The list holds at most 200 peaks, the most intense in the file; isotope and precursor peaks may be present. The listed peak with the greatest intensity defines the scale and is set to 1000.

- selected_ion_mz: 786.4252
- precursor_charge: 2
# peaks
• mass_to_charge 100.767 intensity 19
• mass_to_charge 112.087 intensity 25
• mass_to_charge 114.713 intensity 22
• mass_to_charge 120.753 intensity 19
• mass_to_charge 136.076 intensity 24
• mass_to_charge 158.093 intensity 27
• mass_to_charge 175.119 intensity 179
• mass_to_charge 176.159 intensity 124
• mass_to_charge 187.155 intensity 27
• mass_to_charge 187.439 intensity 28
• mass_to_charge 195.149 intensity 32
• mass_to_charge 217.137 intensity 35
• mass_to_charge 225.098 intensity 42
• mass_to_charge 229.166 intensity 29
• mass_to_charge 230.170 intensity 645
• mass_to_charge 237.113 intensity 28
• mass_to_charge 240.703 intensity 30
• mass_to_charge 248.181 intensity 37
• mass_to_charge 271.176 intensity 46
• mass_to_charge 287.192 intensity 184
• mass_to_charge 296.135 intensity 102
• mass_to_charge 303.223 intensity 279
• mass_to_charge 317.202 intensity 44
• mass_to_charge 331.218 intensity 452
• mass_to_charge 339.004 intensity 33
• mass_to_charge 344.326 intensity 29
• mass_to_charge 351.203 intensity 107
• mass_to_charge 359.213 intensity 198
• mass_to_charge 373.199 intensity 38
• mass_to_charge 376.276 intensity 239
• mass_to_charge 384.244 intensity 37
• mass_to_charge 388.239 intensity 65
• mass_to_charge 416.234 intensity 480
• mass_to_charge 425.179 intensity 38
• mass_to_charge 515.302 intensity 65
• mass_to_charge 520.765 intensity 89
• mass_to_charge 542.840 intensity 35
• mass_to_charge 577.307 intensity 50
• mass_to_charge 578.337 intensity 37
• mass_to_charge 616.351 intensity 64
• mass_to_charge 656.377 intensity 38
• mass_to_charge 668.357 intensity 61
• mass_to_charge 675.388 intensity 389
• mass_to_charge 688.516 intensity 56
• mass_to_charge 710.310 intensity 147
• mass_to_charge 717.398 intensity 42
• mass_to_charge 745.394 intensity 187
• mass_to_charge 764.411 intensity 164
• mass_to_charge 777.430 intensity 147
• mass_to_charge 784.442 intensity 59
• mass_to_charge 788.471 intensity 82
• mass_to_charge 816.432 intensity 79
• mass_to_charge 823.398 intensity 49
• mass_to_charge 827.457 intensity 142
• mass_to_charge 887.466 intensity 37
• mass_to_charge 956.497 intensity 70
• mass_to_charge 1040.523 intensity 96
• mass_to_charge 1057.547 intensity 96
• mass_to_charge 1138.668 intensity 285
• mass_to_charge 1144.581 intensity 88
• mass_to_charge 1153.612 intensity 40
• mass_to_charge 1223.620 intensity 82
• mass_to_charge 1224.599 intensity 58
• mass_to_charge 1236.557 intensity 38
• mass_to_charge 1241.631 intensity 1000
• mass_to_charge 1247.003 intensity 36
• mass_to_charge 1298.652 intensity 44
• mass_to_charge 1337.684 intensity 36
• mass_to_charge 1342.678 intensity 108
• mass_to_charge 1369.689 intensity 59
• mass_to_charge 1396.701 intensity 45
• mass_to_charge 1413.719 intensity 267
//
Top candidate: [TMT6plex]-TPSTEAAH[Oxidation]IMLR
How sure: moderate, 65%
Other possibilities: [TMT6plex]-TPSTEAAHIM[Oxidation]LR - very low, 35%
Fragment ions (first sequence):
* 1241.631 = y11
* 230.170 = whole tag
* 331.218 = b1
* 303.223 = a1
* 745.394 = b5
* 175.119 = y1
* 827.457 = y7
* 296.135 = internal AAH[Oxidation]
* 1040.523 = b8
* 1057.547 = y9
* 520.765 = b8²⁺
* 1144.581 = y10
* 1223.620 = y11-H2O
* 816.432 = b6
* 956.497 = y8
* 515.302 = b3
* 616.351 = b4
* 668.357 = y5-NH3
* 1224.599 = y11-NH3
* 577.307 = b9²⁺
* 271.176 = y2-NH3
* 717.398 = a5
* 225.098 = internal AH[Oxidation]
* 1153.612 = b9
* 425.179 = internal EAAH[Oxidation]
* 887.466 = b7
* 158.093 = y1-NH3
* 112.087 = R-NH3 immonium

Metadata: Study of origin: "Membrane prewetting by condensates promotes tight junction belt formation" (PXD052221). Biological source: Canis lupus familiaris. Recorded for this sample: strain: MDCK-II. Cleavage enzyme: trypsin. Spectrometer: Orbitrap Fusion Lumos.